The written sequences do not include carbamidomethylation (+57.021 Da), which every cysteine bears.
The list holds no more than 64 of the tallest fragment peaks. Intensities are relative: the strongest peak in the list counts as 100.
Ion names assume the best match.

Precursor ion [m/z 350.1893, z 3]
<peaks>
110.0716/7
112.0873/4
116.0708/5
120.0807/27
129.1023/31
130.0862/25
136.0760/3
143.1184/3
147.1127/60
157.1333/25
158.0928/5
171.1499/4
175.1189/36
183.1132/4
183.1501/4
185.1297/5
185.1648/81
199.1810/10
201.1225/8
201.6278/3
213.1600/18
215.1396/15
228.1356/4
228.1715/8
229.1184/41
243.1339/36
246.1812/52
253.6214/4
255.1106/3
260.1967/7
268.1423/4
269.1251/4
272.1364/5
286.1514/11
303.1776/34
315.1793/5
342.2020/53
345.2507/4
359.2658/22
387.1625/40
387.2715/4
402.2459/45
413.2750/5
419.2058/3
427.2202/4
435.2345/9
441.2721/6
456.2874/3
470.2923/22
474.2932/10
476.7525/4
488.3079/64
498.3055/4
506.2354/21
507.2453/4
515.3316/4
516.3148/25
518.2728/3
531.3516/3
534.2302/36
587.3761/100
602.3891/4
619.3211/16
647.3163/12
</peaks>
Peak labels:
112.0873 immonium R-NH3
120.0807 immonium F
158.0928 y1-NH3
175.1189 y1
201.6278 y3 2+
255.1106 b2-NH3
272.1364 b2
286.1514 y2-NH3
303.1776 y2
387.1625 b3
402.2459 y3
419.2058 int. RDF
498.3055 y4-NH3
506.2354 a4
515.3316 y4
534.2302 b4
619.3211 a5
647.3163 b5
Candidates, best first:
#1 DRDFLVQR, 0.99
Modifications: none
Calculated mass: 1047.5461 Da
Intensity explained: 27%
Cleavages seen: 6 of 7
Neutral mass: 1047.546 Da
Residues whose order the peaks leave open: D1-R2

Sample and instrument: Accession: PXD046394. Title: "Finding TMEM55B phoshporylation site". Species sampled: Homo sapiens. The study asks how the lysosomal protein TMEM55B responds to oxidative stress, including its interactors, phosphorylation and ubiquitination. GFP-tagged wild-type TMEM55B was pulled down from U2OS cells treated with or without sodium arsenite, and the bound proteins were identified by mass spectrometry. Sample conditions: strain: U2OS; material: cells; genotype: TMEM55B wild type-GFP expression (adenovirus); extract: GFP pull-down, gel band, chymotrypsin digest. Fragmentation was carried out by HCD, with Orbitrap Fusion Lumos as the instrument.